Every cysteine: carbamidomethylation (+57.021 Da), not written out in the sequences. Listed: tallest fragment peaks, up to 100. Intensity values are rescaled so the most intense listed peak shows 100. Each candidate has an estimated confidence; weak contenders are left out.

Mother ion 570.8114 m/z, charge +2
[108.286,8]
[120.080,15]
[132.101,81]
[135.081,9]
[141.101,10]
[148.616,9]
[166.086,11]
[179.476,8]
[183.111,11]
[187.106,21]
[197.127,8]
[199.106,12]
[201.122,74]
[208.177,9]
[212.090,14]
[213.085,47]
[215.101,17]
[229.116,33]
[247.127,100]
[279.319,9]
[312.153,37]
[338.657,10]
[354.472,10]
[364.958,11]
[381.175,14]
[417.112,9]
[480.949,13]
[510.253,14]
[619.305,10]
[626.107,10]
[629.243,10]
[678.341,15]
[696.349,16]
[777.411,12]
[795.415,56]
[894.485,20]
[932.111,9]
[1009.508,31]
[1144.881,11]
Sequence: VPTPDVSVVDL, probability 0.99
Mods: none; Elemental formula: C51H85N11O18; Share of listed intensity explained: 63%; Bonds covered: 6 of 10; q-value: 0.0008; Neutral mass: 1139.608 Da; Residues whose order the peaks leave open: V1-P2, T3-D5, V6-S7
Fragment ions:
132.101 → y1 +L
247.127 → y2 +D
197.127 → b2 +VP
510.253 → b5 +TPD
696.349 → b7 +VS
795.415 → b8 +V
894.485 → b9 +V
1009.508 → b10 +D
229.116 → y2-H2O
678.341 → b7-H2O
777.411 → b8-H2O
187.106 → internal-VS
199.106 → internal-PT
213.085 → internal-PD
215.101 → internal-DV
312.153 → internal-PDV

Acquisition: The sample derives from Brugia malayi. The study maps N-linked glycosylation sites across the proteome of the filarial parasite Brugia malayi at three host stages: adult female worms, adult male worms and microfilariae. Tryptic peptides were deglycosylated with PNGase F in 18O water, either without enrichment (total) or after Fbs1-GYR enrichment of N-glycopeptides. Each stage sample was a pooled lysate analysed in technical triplicate. The sample: material: whole worms; time: adult female; treatment: PNGase F deglycosylation in 18O water; extract: total tryptic peptides (no enrichment). Digestion was done with trypsin. The spectra come from Q Exactive, and fragmentation was by HCD.